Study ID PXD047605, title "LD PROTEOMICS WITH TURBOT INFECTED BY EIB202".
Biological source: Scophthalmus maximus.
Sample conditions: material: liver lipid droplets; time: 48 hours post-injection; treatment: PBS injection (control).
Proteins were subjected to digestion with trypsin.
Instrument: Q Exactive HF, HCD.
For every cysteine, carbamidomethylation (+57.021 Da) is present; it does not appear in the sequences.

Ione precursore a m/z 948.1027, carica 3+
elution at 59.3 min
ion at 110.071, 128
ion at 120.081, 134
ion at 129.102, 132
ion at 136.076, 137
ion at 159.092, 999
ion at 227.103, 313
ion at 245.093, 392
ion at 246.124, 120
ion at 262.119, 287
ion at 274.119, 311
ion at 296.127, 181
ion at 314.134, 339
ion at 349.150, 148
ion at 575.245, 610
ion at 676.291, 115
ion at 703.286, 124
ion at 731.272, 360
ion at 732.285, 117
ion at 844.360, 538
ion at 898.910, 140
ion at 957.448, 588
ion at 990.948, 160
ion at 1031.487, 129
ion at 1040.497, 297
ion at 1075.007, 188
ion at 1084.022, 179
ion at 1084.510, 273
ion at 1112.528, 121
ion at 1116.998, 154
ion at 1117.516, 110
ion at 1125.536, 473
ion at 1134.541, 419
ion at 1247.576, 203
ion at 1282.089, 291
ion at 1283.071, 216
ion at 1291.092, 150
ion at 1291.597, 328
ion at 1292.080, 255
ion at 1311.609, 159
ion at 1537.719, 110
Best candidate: DYWEHILPASGRPNCPSVSTPESWG (prob. 90%)
Formula: C126H180N34O40S
Calculated monoisotopic mass: 2841.2817 Da
Matched intensity: 77%
Cleavages seen: 11 of 24
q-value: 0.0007
Precursor neutral mass: 2841.286 Da
Peptide ends: one end was not made by the enzyme
Assignments: y2 262.119, y3 349.150, y5 575.245, y6 676.291, b5 731.272, b6 844.360, b7 957.448, b9 1125.536, b15(2+) 898.910, b17(2+) 990.948, b18(2+) 1040.497, b19(2+) 1084.022, b20(2+) 1134.541, b22(2+) 1247.576, b23(2+) 1291.092, b18-H2O(2+) 1031.487, b19-H2O(2+) 1075.007, b23-H2O(2+) 1282.089, a5 703.286, int(PE) 227.103, int(SW-CO) 246.124, int(SW) 274.119, int(PES) 314.134, immonium H 110.071, immonium Y 136.076, immonium W 159.092, b23(2+)+i 1291.597